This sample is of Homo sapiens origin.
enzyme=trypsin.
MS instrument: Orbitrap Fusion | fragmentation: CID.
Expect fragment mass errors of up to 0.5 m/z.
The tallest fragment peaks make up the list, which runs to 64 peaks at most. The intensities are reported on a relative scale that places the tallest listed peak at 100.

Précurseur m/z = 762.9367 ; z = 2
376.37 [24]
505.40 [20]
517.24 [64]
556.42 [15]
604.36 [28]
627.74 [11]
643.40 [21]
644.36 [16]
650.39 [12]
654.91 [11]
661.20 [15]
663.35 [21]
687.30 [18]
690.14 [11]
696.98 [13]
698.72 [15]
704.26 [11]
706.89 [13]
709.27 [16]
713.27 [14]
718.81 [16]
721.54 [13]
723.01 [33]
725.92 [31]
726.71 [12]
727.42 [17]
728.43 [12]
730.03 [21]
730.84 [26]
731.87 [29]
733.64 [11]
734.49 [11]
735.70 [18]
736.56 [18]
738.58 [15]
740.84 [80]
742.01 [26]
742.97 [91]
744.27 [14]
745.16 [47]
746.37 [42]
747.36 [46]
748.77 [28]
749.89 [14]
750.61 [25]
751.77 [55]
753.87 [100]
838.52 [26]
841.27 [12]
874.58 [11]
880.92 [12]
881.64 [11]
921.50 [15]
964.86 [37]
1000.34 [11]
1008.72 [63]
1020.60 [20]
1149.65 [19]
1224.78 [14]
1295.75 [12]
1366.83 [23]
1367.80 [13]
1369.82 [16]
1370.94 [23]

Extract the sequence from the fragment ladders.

In neutral form, the 2+ precursor at m/z 762.9367 has a mass of 1523.859 Da.

Starting from water plus a proton (19.018), the y series reads from the C-terminus:
y1 376.37: +357.35 = K(+229.16)
y2 505.40: +129.03 = E
y3 604.36: +98.96 = V
y4 751.77: +147.41 = F
y5 838.52: +86.75 = S
y ion 1008.72: +170.20 = possibly A + V, or G + L/I (order not shown)
y ion 1224.78: +216.06 = possibly D + T, or E + S (order not shown)
Last y ion to whole peptide (MH+): 300.09 = A with the terminal +229.16

b ladder, starting at 1.007 for a proton, read from the N-terminus:
b ion 517.24: +516.23 = possibly M + R, or T + W, after taking off the terminal +229.16 (order not shown)
b ion 687.30: +170.06 = possibly A + V, or G + L/I (order not shown)
b ion 921.50: +234.20 = possibly A + Y, or F + S, or H + P, or M(+15.99) + S (order not shown)
b ion 1020.60: +99.10 = V
b ion 1149.65: +129.05 = E
From the last b ion to the whole peptide (MH+, less water): 357.21 = K(+229.16)

What the steps support is (tmt)-A<216.06><170.06>SFVEK(tmt); they leave the rest open.

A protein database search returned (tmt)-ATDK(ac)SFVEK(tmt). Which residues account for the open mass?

The gap of 216.06 is TD, calculated 216.075.
The gap of 170.06 is K(ac), calculated 170.106.
Its calculated mass is 1523.860 Da, and the precursor gives 1523.859.

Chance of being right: 0.99
Assignments: {"y1": 376.37, "y2": 505.40, "b3": 517.24, "y3": 604.36, "b4": 687.30, "y4-17": 734.49, "y4": 751.77, "prec-18^2+": 753.87, "y5": 838.52, "b6": 921.50, "y6": 1008.72, "b7": 1020.60, "b8": 1149.65, "y8": 1224.78}